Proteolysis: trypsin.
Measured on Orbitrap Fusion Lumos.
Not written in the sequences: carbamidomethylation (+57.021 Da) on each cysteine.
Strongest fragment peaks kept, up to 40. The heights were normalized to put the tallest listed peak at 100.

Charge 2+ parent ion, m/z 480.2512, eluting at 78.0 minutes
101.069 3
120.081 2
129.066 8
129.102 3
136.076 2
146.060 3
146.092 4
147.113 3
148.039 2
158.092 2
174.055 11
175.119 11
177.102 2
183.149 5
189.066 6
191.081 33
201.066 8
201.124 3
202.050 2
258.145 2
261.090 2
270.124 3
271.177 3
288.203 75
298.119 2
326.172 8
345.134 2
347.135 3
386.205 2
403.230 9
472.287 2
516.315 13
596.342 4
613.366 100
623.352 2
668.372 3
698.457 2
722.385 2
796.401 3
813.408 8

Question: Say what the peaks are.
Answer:
| m/z | ion |
|---|---|
| 101.069 | a2 |
| 129.066 | b2 |
| 158.092 | y1-NH3 |
| 175.119 | y1 |
| 271.177 | y2-NH3 |
| 288.203 | y2 |
| 326.172 | internal-PID |
| 347.135 | b3 |
| 386.205 | y3-NH3 |
| 403.230 | y3 |
| 516.315 | y4 |
| 596.342 | y5-NH3 |
| 613.366 | y5 |

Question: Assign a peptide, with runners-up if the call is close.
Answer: AGW(diox)PIDIR
Estimated probability: 0.90
Next best: n/a